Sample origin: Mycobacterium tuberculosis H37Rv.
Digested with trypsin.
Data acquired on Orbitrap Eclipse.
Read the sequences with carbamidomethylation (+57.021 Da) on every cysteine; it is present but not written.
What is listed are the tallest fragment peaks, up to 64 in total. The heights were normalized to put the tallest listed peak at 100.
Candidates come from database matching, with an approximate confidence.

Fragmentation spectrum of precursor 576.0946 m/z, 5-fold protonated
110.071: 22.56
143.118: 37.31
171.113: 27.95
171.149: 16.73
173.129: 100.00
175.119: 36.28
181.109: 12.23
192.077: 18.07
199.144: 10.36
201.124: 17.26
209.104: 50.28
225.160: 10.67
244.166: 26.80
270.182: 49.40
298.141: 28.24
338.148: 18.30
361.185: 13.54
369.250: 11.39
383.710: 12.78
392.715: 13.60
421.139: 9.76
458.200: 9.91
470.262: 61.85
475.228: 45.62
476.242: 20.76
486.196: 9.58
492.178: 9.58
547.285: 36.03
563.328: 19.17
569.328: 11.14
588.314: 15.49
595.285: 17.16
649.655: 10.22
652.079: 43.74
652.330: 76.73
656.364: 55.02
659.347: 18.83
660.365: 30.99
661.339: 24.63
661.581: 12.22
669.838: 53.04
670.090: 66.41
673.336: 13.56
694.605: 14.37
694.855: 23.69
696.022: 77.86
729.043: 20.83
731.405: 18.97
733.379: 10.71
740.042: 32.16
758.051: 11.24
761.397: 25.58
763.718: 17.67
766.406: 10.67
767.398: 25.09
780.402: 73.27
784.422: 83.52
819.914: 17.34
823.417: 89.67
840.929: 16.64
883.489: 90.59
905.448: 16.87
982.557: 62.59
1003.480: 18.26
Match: TVAHEGPVYQRPVARPDTQDALNADR
Confidence in the match: 0.99
PTMs: none; Formula: C122H194N40O41; Monoisotopic mass: 2875.4325 Da; Precursor error: +1.4 ppm; Backbone bonds with an ion: 13 of 25; Taxon: Mycobacterium tuberculosis; Neutral mass: 2875.437 Da; Order not fixed by the main ion series: T1-V2, A3-H4, Y9-R11, P12-D17, T18-D20, A24-D25
Fragment matches: a2 173.129 | y22+++ 823.417 | y18+++ 696.022 | y21+++ 780.402 | y4 475.228 | y1 175.119 | b20+++ 740.042 | a3 244.166 | y20+++ 761.397 | immonium H 110.071 | y19+++ 729.043 | y6 659.347 | AHE internal 338.148 | y9 1003.480 | b21+++ 763.718 | y15++ 819.914 | b2 201.124 | b6 595.285 | y5 588.314 | y3 361.185 | y4-NH3 458.200
Looks chimeric with: AVVVQSVPEPK/2 at m/z 576.84, with b2 171.113 | b3 270.182 | b4 369.250 | y4 470.262 | y5 569.328 | y6 656.364 | y7 784.422 | y8 883.489 | y9 982.557